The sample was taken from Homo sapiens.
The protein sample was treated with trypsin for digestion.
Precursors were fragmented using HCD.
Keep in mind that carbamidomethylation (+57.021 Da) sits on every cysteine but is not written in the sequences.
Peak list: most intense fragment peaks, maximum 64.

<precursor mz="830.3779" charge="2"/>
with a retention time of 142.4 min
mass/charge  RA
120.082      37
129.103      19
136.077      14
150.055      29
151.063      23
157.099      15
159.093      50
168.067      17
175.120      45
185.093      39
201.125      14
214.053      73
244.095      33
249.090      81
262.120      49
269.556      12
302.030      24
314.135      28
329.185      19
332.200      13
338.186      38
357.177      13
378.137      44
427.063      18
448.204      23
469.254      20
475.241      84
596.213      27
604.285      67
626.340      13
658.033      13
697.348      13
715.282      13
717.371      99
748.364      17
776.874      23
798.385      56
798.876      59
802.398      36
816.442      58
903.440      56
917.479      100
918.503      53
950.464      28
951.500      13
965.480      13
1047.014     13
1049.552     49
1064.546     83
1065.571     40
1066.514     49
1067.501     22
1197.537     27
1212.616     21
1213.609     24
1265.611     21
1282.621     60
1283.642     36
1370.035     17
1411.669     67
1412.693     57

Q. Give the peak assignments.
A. y1 +R = 175.12, y2 +Y = 338.19, y3 +H = 475.24, y4 +E = 604.29, y5 +L = 717.37, y6 +V = 816.44, y7 +T = 917.48, y8 +F = 1064.55, y9 +W(+31.99) = 1282.62, y10 +E = 1411.67, b2 +TM(+15.99) = 249.09, b3 +E = 378.14, b4 +W(+31.99) = 596.21, y9-NH3 = 1265.61, b2-CH4SO = 185.09, b3-CH4SO = 314.14, prec-CH4SO^2 = 798.39, TV internal = 201.13, imm F = 120.08, imm Y = 136.08, imm W = 159.09

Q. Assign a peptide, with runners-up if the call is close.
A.
#1 TM(+15.99)EW(+31.99)FTVLEHYR [high]

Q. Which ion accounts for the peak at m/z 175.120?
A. mz=175.120; ion=y1; description=the last residue (R), charge 1+

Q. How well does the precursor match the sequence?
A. m/z (calc) = 830.3772; error = +0.8 ppm.